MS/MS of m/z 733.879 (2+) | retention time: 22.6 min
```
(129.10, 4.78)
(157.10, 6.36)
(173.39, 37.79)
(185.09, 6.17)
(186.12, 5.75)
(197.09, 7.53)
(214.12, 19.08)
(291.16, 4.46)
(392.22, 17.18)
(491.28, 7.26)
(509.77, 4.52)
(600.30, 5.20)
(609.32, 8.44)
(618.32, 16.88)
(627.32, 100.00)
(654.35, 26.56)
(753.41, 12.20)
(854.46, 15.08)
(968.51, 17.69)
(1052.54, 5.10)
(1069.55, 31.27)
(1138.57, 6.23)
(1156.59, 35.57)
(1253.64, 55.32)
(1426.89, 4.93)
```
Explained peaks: 291.16 y3 | 392.22 y4 | 491.28 y5 | 654.35 y6 | 753.41 y7 | 854.46 y8 | 968.51 y9 | 1069.55 y10 | 1156.59 y11 | 1253.64 y12 | 627.32 y12(2+) | 214.12 b2 | 129.10 y1-H2O | 1138.57 y11-H2O | 618.32 y12-H2O(2+) | 197.09 b2-NH3 | 186.12 a2 | 157.10 PS-CO internal | 185.09 PS internal | 600.30 PSTNTV internal
Ranked matches:
* VNPSTNTVYVTSGK [0.99]
PTMs: none
Chemical formula: C63H103N17O23
Calculated mass: 1465.7413 Da
Share of listed intensity explained: 87%
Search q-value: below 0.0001
Protein: YncE family protein (FEAC_11740, A0A0D8FUT1)
Observed mass: 1465.743 Da
Termini: one end was not made by the enzyme

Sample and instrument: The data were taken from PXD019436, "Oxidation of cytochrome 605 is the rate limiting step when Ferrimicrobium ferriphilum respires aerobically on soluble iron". Sample: Ferrimicrobium acidiphilum DSM 19497. The protease here was trypsin. The instrument in this experiment was Orbitrap Fusion; ions were fragmented by HCD.